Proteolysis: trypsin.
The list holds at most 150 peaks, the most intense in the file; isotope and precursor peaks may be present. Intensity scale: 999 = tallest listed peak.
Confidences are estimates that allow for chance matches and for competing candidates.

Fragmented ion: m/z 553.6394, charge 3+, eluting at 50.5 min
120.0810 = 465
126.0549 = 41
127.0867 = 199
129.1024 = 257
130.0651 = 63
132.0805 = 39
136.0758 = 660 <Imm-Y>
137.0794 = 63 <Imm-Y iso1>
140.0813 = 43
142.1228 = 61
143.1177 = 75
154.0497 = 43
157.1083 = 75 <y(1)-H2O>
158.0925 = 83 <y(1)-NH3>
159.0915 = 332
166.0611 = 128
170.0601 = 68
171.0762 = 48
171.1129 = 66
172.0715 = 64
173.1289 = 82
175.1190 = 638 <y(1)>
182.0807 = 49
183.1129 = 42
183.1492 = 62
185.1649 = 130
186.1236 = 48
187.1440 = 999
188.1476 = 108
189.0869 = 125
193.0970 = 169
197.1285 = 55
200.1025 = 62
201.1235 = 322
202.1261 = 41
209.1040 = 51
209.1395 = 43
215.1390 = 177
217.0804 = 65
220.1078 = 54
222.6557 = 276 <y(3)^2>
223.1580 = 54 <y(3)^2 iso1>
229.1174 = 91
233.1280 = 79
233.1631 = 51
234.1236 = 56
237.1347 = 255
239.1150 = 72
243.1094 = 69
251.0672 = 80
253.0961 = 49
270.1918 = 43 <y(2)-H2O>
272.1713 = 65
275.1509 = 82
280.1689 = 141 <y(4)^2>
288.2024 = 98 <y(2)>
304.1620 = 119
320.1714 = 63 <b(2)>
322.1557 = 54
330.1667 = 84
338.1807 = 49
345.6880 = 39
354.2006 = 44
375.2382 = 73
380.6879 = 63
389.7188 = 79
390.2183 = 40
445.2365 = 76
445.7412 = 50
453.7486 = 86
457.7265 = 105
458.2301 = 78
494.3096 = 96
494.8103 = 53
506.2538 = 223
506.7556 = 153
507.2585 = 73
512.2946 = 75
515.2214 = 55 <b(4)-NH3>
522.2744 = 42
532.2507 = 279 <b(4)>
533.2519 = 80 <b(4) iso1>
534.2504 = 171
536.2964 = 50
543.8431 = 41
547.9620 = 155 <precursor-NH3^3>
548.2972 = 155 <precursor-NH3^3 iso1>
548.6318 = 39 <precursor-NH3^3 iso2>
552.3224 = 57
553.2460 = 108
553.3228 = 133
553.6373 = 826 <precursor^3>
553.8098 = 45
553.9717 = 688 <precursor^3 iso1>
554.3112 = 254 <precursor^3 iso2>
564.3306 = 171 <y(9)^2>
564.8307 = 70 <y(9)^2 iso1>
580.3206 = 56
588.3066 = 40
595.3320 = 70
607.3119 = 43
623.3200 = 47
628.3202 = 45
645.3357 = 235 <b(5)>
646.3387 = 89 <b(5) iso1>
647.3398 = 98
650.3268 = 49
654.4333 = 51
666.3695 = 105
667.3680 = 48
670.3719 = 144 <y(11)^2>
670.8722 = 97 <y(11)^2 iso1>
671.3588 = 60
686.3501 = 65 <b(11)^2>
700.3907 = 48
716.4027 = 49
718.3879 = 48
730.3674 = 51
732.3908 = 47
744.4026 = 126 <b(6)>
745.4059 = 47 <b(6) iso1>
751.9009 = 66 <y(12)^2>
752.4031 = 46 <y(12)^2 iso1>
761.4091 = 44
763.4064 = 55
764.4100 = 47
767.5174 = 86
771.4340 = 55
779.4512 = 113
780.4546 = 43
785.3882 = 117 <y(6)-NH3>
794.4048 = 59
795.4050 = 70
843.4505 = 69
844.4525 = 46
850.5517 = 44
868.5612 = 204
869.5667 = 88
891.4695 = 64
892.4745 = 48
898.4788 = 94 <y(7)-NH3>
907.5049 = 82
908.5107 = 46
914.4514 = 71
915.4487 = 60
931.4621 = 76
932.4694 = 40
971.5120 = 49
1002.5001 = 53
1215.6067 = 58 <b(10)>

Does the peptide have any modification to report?
Negative.

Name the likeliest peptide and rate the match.
  RYPDLVLNEDRLR 99%
Likely co-fragmented peptide: VHTLALPVVR, 2+, precursor 552.85. Ions: 237.1347 (b(2)); 338.1807 (b(3)); 654.4333 (y(6)); 767.5174 (y(7)); 868.5612 (y(8))